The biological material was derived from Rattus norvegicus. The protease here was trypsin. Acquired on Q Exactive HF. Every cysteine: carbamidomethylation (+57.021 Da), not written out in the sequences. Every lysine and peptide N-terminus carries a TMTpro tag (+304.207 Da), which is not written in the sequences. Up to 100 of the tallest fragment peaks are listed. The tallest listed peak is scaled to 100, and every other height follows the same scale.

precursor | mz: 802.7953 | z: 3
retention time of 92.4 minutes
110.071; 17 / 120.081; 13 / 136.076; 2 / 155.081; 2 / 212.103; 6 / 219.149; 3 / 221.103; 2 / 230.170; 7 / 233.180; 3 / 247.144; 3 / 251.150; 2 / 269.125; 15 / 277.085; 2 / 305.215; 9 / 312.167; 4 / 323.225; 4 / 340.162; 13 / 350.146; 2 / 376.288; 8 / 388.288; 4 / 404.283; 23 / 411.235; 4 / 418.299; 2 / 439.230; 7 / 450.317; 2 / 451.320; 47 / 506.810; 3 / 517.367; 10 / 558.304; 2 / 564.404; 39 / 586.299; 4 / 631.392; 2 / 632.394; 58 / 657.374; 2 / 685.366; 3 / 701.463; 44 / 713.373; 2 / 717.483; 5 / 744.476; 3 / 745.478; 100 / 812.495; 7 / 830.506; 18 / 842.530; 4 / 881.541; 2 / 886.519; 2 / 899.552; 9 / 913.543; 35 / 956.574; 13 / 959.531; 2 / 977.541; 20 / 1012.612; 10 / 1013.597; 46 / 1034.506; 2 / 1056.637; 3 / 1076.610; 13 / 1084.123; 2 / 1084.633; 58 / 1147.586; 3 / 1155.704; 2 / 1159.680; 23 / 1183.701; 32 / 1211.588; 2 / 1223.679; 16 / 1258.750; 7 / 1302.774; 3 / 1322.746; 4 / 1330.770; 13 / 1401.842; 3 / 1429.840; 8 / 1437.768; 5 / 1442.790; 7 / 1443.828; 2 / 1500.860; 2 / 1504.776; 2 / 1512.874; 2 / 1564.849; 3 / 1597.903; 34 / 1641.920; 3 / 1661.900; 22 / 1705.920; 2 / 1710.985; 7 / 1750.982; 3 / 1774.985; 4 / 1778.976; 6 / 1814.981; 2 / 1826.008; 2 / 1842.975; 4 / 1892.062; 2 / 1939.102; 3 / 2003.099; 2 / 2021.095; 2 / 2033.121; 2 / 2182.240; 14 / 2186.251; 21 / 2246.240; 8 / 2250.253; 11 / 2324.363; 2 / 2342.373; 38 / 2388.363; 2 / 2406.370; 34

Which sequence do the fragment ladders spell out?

Precursor m/z 802.7953, charge 3+, neutral mass 2405.364 Da.

y series, read from the C-terminus, beginning at water plus a proton (19.018):
y1 451.320: +432.302 = K(+304.21)
y2 564.404: +113.084 = L/I
y3 701.463: +137.059 = H
y4 830.506: +129.043 = E
y5 977.541: +147.035 = M(+15.99)
y6 1076.610: +99.069 = V
y7 1223.679: +147.069 = F
y8 1322.746: +99.067 = V
y 1564.849: +242.103 = tentatively N + Q, order unknown
y 1661.900: +97.051 = P
y 1774.985: +113.085 = L/I
y 2003.099: +228.114 = tentatively D + L/I, or E + V, order unknown
Final y -> MH+: 403.27 = V with the terminal +304.21

b series, read from the N-terminus, starting from a proton (1.007):
b1 404.283: +403.276 = V with the terminal +304.21
b2 517.367: +113.084 = L/I
b3 632.394: +115.027 = D
b4 745.478: +113.084 = L/I
b5 842.530: +97.052 = P
b6 899.552: +57.022 = G
b7 956.574: +57.022 = G
b8 1013.597: +57.023 = G
b9 1084.633: +71.036 = A
b10 1183.701: +99.068 = V
b11 1330.770: +147.069 = F
b12 1429.840: +99.070 = V
b14 1705.920: +276.080 = tentatively E + M(+15.99), order unknown
b15 1842.975: +137.055 = H
The gap from the last b ion to the whole peptide (MH+, less water) is 545.39, which corresponds to tentatively K(+304.21) + L/I, order unknown

The peptide in the match is VIDLPGGGAVFVM(+15.99)EHLK, at 2405.364 Da by calculation. Caveat: nothing in these steps tells L from I.

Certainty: 99%
Peak labels:
ion	m/z
y1	451.320
y2	564.404
y3	701.463
y4	830.506
y5	977.541
y6	1076.610
y7	1223.679
y8	1322.746
y12	1564.849
y13	1661.900
y14	1774.985
y16	2003.099
b1	404.283
b2	517.367
b3	632.394
b4	745.478
b5	842.530
b6	899.552
b7	956.574
b8	1013.597
b9	1084.633
b10	1183.701
b11	1330.770
b12	1429.840
b14	1705.920
b15	1842.975
y4-18	812.495
y5-64	913.543
y5-18	959.531
y6-64	1012.612
y7-64	1159.680
y8-64	1258.750
y11-64	1443.828
y12-64	1500.860
y13-64	1597.903
y14-64	1710.985
y15-64	1826.008
y16-64	1939.102
b6-18	881.541
b13-64	1512.874
b14-64	1641.920
b15-64	1778.976
b16-64	1892.062
a1	376.288
a4	717.483
a9	1056.637
a10	1155.704
a11	1302.774
a12	1401.842
a15	1814.981
p	2406.370
int PG	155.081
int PGG	212.103
int VF-28	219.149
int VF	247.144
int HL	251.150
int PGGG	269.125
int M(+15.99)E	277.085
int PGGGA	340.162
int PGGGAV	439.230
imm H	110.071
imm F	120.081
tag ion	305.215